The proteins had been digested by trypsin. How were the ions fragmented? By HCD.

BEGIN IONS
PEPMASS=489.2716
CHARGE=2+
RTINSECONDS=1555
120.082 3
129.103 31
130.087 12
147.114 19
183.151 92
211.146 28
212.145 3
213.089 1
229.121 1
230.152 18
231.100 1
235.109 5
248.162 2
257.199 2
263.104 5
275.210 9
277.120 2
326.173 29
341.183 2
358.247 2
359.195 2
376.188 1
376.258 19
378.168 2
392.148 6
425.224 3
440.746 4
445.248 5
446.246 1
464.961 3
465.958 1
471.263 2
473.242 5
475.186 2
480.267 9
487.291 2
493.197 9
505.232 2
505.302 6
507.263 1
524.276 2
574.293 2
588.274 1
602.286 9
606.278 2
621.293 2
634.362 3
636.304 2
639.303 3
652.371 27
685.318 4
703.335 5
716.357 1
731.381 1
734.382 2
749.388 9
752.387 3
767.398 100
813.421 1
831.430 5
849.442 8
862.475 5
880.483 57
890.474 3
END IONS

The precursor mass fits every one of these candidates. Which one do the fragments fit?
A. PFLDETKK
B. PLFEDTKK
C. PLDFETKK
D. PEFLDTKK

Candidate C: PLDFETKK. Matches among the b and y ions: 10 for A, 10 for B, 14 for C and 8 for D.

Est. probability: 0.99
Fragment assignments:
* 767.398 = y6
* 183.151 = a2
* 880.483 = y7
* 129.103 = y1-H2O
* 326.173 = b3
* 211.146 = b2
* 652.371 = y5
* 376.258 = y3
* 147.114 = y1
* 230.152 = internal TK
* 130.087 = y1-NH3
* 275.210 = y2
* 493.197 = internal DFET
* 480.267 = precursor-H2O^2
* 749.388 = y6-H2O
* 602.286 = b5
* 392.148 = internal DFE
* 505.302 = y4
* 263.104 = internal DF
* 473.242 = b4
* 831.430 = b7
* 235.109 = internal DF-CO
* 703.335 = b6
* 445.248 = a4
* 862.475 = y7-H2O
* 440.746 = y7^2
* 685.318 = b6-H2O
* 120.082 = immonium F
* 634.362 = y5-H2O
* 487.291 = y4-H2O
* 378.168 = internal FET
* 574.293 = a5
* 257.199 = y2-H2O
* 277.120 = internal FE
* 359.195 = internal ETK
* 358.247 = y3-H2O
* 505.232 = internal LDFE
* 341.183 = internal ETK-H2O
* 229.121 = internal LD
* 213.089 = internal ET-H2O
* 231.100 = internal ET
* 376.188 = internal LDF
* 813.421 = b7-H2O